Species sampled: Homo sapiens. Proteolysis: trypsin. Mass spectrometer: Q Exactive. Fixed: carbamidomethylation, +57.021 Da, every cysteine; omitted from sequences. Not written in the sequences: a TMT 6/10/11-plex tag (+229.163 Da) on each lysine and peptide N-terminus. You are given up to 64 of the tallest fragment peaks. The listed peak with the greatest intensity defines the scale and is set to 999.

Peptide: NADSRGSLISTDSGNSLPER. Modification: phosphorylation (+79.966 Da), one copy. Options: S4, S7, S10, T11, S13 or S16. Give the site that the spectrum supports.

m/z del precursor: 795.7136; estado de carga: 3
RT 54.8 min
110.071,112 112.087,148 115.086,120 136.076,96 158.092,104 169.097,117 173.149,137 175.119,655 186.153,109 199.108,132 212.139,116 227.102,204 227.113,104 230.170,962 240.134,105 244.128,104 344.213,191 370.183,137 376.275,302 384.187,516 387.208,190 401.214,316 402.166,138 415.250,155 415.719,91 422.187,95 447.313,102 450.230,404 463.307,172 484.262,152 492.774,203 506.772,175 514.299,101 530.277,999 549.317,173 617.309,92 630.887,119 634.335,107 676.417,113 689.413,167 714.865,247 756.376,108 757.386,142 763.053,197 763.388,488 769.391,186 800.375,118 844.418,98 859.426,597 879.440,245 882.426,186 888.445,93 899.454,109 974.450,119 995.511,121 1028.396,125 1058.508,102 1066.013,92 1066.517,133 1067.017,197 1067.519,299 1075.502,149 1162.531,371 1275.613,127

The site is S7, and the peptide is written NADSRGS(+79.97)LISTDSGNSLPER. Take b5++ at 387.208, b6++ at 415.719 and b4 at 617.309: this evidence fits S7 and not S4. When tested against y11 at 1162.531 and y12 at 1275.613, the placement at S7 holds and the placement at S10 does not. The site that agrees with y10 at 1075.502, y11 at 1162.531 and y12 at 1275.613 is S7 and not T11.

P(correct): 0.99
Assignments:
m/z 175.119: y1
m/z 401.214: y3
m/z 514.299: y4
m/z 859.426: y8
m/z 974.450: y9
m/z 1075.502: y10
m/z 1162.531: y11
m/z 1275.613: y12
m/z 344.213: b1
m/z 415.250: b2
m/z 530.277: b3
m/z 617.309: b4
m/z 387.208: b5++
m/z 415.719: b6++
m/z 158.092: y1-NH3
m/z 384.187: y3-NH3
m/z 879.440: y17-H3PO4++
m/z 756.376: b5-NH3
m/z 899.454: b7-H3PO4
m/z 450.230: b7-H3PO4++
m/z 506.772: b8-H3PO4++
m/z 714.865: b12-H3PO4++
m/z 763.053: p-H3PO4+++
m/z 199.108: internal PE-CO
m/z 227.102: internal PE
m/z 112.087: Imm-R-NH3
m/z 230.170: cleaved tag
m/z 763.388: p-H3PO4+++ 13C